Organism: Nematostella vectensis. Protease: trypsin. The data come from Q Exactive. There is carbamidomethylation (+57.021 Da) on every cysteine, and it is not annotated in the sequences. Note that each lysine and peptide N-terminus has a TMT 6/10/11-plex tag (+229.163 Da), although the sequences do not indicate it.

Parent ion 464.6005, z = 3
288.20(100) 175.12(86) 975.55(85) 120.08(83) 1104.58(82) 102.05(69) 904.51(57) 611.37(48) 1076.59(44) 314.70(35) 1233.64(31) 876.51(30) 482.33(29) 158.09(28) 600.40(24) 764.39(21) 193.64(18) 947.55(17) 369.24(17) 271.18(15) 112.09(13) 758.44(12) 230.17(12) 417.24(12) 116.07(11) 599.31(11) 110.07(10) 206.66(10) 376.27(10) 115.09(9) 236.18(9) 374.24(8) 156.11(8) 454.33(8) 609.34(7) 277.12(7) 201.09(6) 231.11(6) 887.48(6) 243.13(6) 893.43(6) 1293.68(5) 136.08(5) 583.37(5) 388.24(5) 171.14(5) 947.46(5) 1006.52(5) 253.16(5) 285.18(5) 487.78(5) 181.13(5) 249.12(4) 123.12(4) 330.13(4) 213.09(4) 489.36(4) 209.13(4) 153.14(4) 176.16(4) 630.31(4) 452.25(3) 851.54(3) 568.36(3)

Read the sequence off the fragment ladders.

Precursor m/z 464.6005, charge 3+, neutral mass 1390.780 Da.

y ladder from the C-terminus, baseline water + proton = 19.018:
y1 175.12: +156.10 = R
y2 288.20: +113.08 = L/I
y3 417.24: +129.04 = E
y? 764.39: +347.15 = a gap (residues unknown)
y? 893.43: +129.04 = E
y? 1006.52: +113.09 = L/I
Last y ion to whole peptide (MH+): 385.27 = R with the terminal +229.16

Take a proton (1.007) as the start and read the b series from the N-terminus:
b? 904.51: +903.50 = a gap (residues unknown)
b? 975.55: +71.04 = A
b? 1104.58: +129.03 = E
From: last b ion; to: whole peptide (MH+ - H2O); difference: 269.20 = a gap that could be L/I + R

From b 904.51, y 764.39 and the neutral mass: 276.11 = a gap that could be E + F

That gives RLE(276.11 Da)AELR; these steps do not settle the rest. Any L could be I.

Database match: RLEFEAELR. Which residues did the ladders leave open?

Gap 276.11 -> FE (276.111)
Total: 1390.777 Da calculated, 1390.780 Da from the precursor.

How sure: 99%
Ion assignments:
288.20: y2
175.12: y1
975.55: b6
120.08: immonium F
1104.58: b7
102.05: immonium E
904.51: b5
611.37: b3-NH3
1076.59: a7
314.70: b3²⁺
876.51: a5
482.33: b2-NH3
158.09: y1-NH3
600.40: a3
764.39: y6
193.64: b1²⁺
947.55: a6
271.18: y2-NH3
112.09: immonium R-NH3
758.44: b4-NH3
230.17: intact tag
417.24: y3
599.31: y5-H2O
609.34: b8²⁺
277.12: int(EF)
201.09: int(EA)
887.48: b5-NH3
243.13: int(LE)
893.43: y7
388.24: b4²⁺
1006.52: y8
249.12: int(EF-CO)
330.13: int(EAE)
209.13: y3²⁺